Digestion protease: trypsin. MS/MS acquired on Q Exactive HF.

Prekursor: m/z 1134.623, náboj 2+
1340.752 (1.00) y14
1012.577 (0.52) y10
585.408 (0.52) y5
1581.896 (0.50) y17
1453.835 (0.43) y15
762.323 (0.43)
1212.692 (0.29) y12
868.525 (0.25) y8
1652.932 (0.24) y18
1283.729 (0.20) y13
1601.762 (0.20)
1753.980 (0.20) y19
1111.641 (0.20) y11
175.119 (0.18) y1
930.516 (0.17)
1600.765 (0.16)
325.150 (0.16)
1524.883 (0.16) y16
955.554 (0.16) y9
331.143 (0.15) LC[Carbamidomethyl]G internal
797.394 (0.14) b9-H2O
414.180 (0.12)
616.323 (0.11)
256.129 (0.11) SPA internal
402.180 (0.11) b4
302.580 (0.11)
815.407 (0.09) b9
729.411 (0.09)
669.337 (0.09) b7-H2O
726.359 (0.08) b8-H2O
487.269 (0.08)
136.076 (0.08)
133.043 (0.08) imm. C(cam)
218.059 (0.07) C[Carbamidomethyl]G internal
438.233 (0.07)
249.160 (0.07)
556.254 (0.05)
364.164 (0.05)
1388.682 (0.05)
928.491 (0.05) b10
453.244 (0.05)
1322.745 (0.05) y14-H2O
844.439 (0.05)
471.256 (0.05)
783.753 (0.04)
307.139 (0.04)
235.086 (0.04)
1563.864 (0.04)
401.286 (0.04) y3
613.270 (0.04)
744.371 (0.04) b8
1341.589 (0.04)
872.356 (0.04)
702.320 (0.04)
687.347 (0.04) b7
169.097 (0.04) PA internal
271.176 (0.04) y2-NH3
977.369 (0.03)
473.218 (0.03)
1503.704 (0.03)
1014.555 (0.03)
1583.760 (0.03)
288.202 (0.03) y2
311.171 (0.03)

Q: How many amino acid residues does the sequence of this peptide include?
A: 24 residues.

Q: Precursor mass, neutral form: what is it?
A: 2267.231 Da [(m/z − 1.00728) × 2].

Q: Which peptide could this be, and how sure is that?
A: ALC[Carbamidomethyl]GLTAGAIGATVGSPADLALIR 99%

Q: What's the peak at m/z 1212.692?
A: The annotation at m/z 1212.692 is y12, which stands for the last 12 residues (TVGSPADLALIR), charge 1+.

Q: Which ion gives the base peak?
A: mz=1340.752; ion=y14; description=the last 14 residues (GATVGSPADLALIR), charge 1+

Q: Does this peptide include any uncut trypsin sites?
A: Zero.

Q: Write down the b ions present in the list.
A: b4, b7, b8, b9 and b10.